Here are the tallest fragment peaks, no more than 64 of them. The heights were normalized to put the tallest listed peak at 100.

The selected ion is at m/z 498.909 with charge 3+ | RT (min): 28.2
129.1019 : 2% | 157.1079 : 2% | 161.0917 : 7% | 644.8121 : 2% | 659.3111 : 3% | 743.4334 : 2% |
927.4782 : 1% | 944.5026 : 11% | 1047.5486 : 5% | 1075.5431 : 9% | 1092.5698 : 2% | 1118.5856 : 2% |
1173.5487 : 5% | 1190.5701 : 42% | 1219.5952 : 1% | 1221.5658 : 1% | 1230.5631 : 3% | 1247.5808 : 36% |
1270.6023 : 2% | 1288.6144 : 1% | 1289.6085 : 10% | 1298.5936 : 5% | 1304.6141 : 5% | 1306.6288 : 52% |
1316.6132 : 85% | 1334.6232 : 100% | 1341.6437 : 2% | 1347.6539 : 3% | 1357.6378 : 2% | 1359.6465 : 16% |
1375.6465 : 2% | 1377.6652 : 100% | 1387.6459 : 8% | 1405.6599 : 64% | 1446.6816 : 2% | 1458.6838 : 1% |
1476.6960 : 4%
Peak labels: 161.0917: y2 +AA, 743.4334: b6, 944.5026: b8 +SN, 1075.5431: b9 +M, 1190.5701: b10 +D, 1247.5808: b11 +G, 1334.6232: b12 +S, 1405.6599: b13 +A, 927.4782: b8-NH3, 1173.5487: b10-NH3, 1230.5631: b11-NH3, 1316.6132: b12-H2O, 1387.6459: b13-H2O, 1047.5486: a9, 1219.5952: a11, 1306.6288: a12, 1377.6652: a13
Shortlist:
1) RPGIYRSNMDGSAA, probability 99%
Elemental formula: C61H99N21O21S; Calculated mass: 1493.7045 Da; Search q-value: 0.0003; Protein match: Sortilin-related receptor (SORL1, A0AAA9TD06); Location: 925-938; Order not shown by the fragments: R1-R6, S7-N8

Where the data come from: Organism(s): Bos taurus. A protease was not used on the sample before the peptides were measured.